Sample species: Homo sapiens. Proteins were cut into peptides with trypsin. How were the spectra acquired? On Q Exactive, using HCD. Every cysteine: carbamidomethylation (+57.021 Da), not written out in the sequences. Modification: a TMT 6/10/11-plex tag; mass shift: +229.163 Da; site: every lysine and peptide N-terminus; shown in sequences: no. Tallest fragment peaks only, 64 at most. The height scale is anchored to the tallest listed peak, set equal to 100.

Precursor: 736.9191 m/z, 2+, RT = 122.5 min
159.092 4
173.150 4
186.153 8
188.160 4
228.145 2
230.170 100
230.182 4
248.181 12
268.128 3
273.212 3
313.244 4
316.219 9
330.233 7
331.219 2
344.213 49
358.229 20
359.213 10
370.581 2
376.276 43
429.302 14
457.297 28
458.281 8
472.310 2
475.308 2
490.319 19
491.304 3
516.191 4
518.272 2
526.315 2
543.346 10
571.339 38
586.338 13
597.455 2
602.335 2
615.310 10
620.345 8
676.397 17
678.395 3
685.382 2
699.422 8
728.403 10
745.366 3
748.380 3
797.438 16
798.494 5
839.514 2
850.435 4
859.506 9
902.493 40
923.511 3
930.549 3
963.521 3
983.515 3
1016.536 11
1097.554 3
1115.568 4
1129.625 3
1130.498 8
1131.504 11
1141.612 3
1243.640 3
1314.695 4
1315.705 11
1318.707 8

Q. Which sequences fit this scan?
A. NLNPEWNK
Estimated probability: 99%

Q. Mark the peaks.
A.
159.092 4 Imm-W
173.150 4 unassigned
186.153 8 unassigned
188.160 4 unassigned
228.145 2 unassigned
230.170 100 whole tag
230.182 4 unassigned
248.181 12 unassigned
268.128 3 unassigned
273.212 3 unassigned
313.244 4 unassigned
316.219 9 a(1)
330.233 7 unassigned
331.219 2 unassigned
344.213 49 b(1)
358.229 20 unassigned
359.213 10 unassigned
370.581 2 unassigned
376.276 43 y(1)
429.302 14 a(2)
457.297 28 b(2)
458.281 8 unassigned
472.310 2 y(2)-H2O
475.308 2 unassigned
490.319 19 y(2)
491.304 3 unassigned
516.191 4 unassigned
518.272 2 unassigned
526.315 2 unassigned
543.346 10 a(3)
571.339 38 b(3)
586.338 13 unassigned
597.455 2 unassigned
602.335 2 unassigned
615.310 10 unassigned
620.345 8 unassigned
676.397 17 y(3)
678.395 3 unassigned
685.382 2 unassigned
699.422 8 unassigned
728.403 10 p-NH3²⁺
745.366 3 unassigned
748.380 3 unassigned
797.438 16 b(5)
798.494 5 unassigned
839.514 2 unassigned
850.435 4 unassigned
859.506 9 unassigned
902.493 40 y(5)
923.511 3 unassigned
930.549 3 unassigned
963.521 3 unassigned
983.515 3 b(6)
1016.536 11 y(6)
1097.554 3 b(7)
1115.568 4 unassigned
1129.625 3 y(7)
1130.498 8 unassigned
1131.504 11 unassigned
1141.612 3 unassigned
1243.640 3 unassigned
1314.695 4 unassigned
1315.705 11 unassigned
1318.707 8 unassigned

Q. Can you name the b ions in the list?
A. b1, b2, b3, b5, b6 and b7.

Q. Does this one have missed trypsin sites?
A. Count: 0.